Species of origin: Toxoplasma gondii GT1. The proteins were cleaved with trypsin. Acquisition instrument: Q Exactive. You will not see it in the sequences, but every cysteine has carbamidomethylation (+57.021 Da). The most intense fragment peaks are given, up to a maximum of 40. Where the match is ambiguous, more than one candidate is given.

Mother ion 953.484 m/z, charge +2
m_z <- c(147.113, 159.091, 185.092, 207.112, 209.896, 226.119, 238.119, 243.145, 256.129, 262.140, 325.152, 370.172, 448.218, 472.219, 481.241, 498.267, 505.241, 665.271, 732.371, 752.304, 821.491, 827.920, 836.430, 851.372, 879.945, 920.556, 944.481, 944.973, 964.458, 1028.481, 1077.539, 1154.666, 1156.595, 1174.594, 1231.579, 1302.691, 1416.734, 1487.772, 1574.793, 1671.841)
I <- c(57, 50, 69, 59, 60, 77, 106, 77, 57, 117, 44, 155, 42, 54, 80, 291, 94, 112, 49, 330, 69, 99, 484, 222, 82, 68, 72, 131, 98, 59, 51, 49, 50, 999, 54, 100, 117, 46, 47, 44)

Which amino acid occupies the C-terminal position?
Lysine, written K.

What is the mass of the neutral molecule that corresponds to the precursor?
Mass (neutral) 1904.953 Da, computed as (m/z − 1.00728) × 2.

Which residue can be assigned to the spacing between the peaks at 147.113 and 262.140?
For a gap of 115.027, the match is aspartate (D), with residue mass 115.027.

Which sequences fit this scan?
FSPSANKPLIVSCGWDK
Estimated confidence: almost certain

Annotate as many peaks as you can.
  147.113 y1
  159.091 immonium W
  185.092 internal SP
  207.112 a2
  238.119 internal PSA-H2O
  243.145 internal NK
  256.129 internal PSA
  262.140 y2
  370.172 internal PSAN
  448.218 y3
  472.219 b5-H2O
  498.267 internal PSANK
  505.241 y4
  665.271 y5
  732.371 b7
  752.304 y6
  827.920 y15-NH3²⁺
  836.430 y15²⁺
  851.372 y7
  879.945 y16²⁺
  944.481 precursor-H2O²⁺
  944.973 precursor-NH3²⁺
  964.458 y8
  1077.539 y9
  1154.666 b11
  1156.595 y10-H2O
  1174.594 y10
  1302.691 y11
  1416.734 y12
  1487.772 y13
  1574.793 y14
  1671.841 y15

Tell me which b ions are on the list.
b7 and b11.

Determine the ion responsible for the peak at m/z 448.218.
The signal at m/z 448.218 corresponds to y3, namely the last 3 residues (WDK), charge 1+.

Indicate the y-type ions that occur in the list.
y1, y2, y3, y4, y5, y6, y7, y8, y9, y10, y11, y12, y13, y14, y15 and y16.